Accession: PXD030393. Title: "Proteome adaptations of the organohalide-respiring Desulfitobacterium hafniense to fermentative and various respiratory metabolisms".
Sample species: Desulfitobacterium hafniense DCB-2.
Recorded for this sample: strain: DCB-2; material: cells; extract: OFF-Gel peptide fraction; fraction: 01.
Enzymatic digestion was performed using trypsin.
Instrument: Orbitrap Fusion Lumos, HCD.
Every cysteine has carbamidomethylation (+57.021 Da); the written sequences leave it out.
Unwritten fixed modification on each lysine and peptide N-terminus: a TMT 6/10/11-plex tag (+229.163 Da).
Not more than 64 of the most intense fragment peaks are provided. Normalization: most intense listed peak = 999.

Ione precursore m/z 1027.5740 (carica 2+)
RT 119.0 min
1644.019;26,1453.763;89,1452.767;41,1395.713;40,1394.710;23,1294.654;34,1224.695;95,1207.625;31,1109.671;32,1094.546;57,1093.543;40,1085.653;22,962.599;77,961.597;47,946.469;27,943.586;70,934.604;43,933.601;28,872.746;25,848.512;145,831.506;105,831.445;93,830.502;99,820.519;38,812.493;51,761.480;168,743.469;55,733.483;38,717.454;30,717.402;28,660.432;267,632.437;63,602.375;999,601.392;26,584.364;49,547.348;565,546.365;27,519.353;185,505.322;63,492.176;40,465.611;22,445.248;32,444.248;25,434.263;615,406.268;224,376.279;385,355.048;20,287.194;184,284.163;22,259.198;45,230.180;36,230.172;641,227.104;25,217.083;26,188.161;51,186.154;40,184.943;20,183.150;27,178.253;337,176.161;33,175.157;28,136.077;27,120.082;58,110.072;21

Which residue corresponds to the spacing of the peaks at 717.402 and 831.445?
The interval measures 114.043 and matches asparagine (N), residue mass 114.043.

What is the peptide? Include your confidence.
GFIITSIFDNDPQ(deam)K - firm

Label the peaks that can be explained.
120.082 -> immonium F | 227.104 -> int(PQ(deam)) | 230.172 -> cleaved tag | 259.198 -> a1 | 287.194 -> b1 | 376.279 -> y1 | 406.268 -> a2 | 434.263 -> b2 | 492.176 -> int(FDND) | 505.322 -> y2 | 519.353 -> a3 | 547.348 -> b3 | 584.364 -> y3-H2O | 602.375 -> y3 | 632.437 -> a4 | 660.432 -> b4 | 717.402 -> y4 | 733.483 -> a5 | 743.469 -> b5-H2O | 761.480 -> b5 | 820.519 -> a6 | 830.502 -> b6-H2O | 831.445 -> y5 | 831.506 -> b6-H2O+i | 848.512 -> b6 | 933.601 -> a7 | 943.586 -> b7-H2O | 946.469 -> y6 | 961.597 -> b7 | 1093.543 -> y7 | 1394.710 -> y10 | 1452.767 -> b11

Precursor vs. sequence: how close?
Calculation gives m/z 1027.5642, hence an error of +9.6 ppm.

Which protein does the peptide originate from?
Redox-sensing transcriptional repressor Rex (rex, B8FVF9), residues 108 to 121.

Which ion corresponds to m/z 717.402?
The peak at m/z 717.402 is the ion y4, which here means the last 4 residues (DPQK), charge 1+.

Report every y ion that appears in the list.
y1, y2, y3, y4, y5, y6, y7 and y10.